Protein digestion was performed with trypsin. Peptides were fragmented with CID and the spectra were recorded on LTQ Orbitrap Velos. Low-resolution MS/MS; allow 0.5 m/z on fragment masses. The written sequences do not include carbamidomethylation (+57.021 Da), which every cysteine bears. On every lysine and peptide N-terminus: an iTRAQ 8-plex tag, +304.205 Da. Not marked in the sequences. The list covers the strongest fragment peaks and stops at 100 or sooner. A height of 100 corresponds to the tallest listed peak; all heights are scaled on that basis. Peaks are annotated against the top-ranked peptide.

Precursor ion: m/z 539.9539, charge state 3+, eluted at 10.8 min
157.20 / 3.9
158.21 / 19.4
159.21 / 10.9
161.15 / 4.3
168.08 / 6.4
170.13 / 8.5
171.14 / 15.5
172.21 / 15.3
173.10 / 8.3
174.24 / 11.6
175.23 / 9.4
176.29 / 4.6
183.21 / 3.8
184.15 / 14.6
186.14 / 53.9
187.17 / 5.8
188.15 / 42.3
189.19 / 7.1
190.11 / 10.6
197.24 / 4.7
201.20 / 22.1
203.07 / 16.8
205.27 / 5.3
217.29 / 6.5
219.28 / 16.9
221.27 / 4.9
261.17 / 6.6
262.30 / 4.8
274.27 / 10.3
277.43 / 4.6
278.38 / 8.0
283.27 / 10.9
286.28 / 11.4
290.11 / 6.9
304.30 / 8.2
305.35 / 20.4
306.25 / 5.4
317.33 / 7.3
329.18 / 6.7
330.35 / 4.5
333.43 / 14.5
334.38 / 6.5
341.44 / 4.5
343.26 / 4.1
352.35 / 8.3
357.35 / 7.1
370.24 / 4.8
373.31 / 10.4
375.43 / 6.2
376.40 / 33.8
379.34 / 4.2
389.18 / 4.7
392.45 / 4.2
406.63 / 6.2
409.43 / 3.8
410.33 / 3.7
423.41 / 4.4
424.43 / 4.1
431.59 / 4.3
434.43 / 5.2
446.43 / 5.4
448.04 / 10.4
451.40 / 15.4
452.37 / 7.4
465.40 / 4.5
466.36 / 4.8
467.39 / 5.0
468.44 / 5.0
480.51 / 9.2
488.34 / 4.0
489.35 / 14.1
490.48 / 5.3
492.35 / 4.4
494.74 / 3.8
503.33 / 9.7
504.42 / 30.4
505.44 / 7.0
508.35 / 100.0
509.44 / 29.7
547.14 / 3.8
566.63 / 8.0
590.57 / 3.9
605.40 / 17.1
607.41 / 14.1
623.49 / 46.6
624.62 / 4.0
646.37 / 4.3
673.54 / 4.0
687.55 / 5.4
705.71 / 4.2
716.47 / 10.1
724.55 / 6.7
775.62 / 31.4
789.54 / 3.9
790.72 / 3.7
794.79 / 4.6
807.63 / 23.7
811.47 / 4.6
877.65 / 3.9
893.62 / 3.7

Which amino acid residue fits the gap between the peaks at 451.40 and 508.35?
A residue mass of 57.02, that of glycine (G), matches the observed gap of 56.95.

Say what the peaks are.
451.40 y1; 508.35 y2; 623.49 y3; 724.55 y4; 811.47 y5; 376.40 b1; 504.42 b2; 605.40 b3; 807.63 b5; 448.04 b6(2+); 489.35 b7-18(2+); 505.44 b2 13C; 509.44 y2 13C; 624.62 y3 13C

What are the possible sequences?
AQTSDSTDGK [0.99]

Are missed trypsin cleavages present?
It has none.